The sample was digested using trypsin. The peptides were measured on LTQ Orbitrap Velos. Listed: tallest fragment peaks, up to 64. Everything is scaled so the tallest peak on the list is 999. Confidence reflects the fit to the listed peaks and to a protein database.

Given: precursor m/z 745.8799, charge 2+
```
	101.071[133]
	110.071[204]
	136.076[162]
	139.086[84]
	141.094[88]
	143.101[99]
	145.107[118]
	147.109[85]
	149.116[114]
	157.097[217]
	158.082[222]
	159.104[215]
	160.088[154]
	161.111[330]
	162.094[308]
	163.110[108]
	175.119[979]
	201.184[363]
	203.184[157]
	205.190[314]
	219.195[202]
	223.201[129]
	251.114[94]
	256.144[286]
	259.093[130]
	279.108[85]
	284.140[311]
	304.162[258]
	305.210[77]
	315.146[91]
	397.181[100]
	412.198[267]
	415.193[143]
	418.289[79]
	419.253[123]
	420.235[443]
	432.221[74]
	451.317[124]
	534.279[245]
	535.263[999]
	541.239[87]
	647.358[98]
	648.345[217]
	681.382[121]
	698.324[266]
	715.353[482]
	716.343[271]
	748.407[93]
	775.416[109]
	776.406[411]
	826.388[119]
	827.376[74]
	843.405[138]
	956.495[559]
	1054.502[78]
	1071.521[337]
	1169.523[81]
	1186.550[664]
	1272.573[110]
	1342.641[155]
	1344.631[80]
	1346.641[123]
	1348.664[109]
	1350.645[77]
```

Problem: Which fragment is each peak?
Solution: 535.263 b2; 175.119 y1; 956.495 y7; 715.353 y5; 420.235 b1; 776.406 b4; 1071.521 y8; 284.140 int PW; 256.144 int PW-CO; 412.198 int QPW; 698.324 y5-NH3; 304.162 y2; 648.345 b3; 415.193 y3-NH3; 843.405 y6; 101.071 immonium Q; 826.388 y6-NH3; 315.146 int WQ; 541.239 int PWQE; 1054.502 y8-NH3; 305.210 whole tag; 432.221 y3

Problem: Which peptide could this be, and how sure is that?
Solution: [+304.2054]-N[+0.9840]DIQPWQER
Match confidence: 0.99

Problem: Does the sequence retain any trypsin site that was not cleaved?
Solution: None were missed.